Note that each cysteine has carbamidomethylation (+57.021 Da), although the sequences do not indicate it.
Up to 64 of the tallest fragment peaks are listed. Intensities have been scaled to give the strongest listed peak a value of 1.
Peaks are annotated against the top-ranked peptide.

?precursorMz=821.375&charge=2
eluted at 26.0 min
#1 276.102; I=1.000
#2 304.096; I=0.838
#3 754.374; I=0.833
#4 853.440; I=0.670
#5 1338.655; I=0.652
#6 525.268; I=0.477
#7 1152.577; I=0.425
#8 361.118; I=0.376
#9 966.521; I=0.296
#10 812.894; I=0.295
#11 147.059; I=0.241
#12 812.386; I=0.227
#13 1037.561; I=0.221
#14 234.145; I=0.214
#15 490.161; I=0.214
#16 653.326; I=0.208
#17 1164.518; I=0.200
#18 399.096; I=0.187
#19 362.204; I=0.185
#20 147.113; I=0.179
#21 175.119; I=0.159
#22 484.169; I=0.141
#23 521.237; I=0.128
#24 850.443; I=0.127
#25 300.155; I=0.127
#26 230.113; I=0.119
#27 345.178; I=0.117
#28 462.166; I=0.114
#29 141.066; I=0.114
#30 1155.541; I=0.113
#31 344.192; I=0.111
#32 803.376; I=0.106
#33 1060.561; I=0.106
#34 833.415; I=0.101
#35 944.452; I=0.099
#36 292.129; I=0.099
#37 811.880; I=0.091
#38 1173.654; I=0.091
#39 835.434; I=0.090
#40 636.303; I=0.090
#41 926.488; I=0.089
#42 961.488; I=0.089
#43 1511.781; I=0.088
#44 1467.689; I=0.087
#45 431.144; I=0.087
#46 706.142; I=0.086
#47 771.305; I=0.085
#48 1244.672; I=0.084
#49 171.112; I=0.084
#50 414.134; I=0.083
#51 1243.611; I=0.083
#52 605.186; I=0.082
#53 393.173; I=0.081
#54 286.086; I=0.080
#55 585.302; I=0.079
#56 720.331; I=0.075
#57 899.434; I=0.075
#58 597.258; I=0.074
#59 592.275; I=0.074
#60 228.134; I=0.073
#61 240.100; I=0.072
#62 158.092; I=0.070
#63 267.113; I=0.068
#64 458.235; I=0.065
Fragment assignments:
  147.059 a1
  147.113 y1
  230.113 internal TQ
  234.145 y2
  276.102 a2
  286.086 b2-H2O
  292.129 internal QY
  300.155 internal DAL
  304.096 b2
  344.192 y3-H2O
  345.178 y3-NH3
  361.118 b3
  362.204 y3
  431.144 internal EGED
  462.166 a4
  490.161 b4
  521.237 internal TQYQ
  525.268 y4
  605.186 b5
  636.303 y5-NH3
  653.326 y5
  754.374 y6
  771.305 b7-H2O
  835.434 y7-H2O
  853.440 y7
  966.521 y8
  1037.561 y9
  1338.655 y12
  1467.689 y13
Assignment: [+43.0058]-MEGEDALVTQYQSK
Estimated confidence: likely

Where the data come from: Source organism: Homo sapiens. The sample: strain: HEK-293T; material: cells; genotype: Flag empty vector; treatment: anti-Flag immunoprecipitation; time: 48 h after transfection; extract: Flag M2-agarose pull-down, SDS-PAGE. Proteins were cut into peptides with trypsin. Setup: Orbitrap Fusion Lumos, HCD.